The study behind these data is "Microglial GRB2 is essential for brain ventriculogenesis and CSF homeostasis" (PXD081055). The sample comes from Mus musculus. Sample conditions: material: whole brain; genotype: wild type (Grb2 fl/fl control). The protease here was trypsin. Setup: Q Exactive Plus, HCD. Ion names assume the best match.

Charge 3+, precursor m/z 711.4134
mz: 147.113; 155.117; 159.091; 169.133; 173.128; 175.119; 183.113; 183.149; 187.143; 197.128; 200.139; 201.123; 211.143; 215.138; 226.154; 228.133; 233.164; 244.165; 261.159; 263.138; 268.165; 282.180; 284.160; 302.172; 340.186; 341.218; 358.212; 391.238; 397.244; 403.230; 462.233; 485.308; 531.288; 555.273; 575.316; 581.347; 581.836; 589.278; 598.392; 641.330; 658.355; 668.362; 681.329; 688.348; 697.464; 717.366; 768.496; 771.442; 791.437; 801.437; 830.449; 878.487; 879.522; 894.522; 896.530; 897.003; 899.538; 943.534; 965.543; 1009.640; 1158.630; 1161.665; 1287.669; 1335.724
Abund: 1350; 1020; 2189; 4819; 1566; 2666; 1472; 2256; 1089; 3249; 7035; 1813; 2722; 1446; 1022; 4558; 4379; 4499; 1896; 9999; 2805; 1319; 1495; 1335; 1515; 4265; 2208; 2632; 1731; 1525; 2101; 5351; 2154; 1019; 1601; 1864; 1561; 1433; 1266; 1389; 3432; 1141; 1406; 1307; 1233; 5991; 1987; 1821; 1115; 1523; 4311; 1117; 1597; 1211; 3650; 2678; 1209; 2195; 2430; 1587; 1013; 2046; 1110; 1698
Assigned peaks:
  147.113 y1
  244.165 y2
  589.278 y5
  688.348 y6
  801.437 y7
  1335.724 y12
  668.362 y12^2+
  791.437 y14^2+
  228.133 b2
  341.218 b3
  226.154 y2-H2O
  200.139 a2
Putative peptide: NLLPLFVGHNLLLVSEEPK (fairly high)
PTMs: none; Source protein: Large ribosomal subunit protein uL10m (Mrpl10, Q3TBW2); Species: Mus musculus; Observed mass: 2131.218 Da; Order taken from the database: N1-L2, P4-L5, F6-V7, G8-L12, S15-E17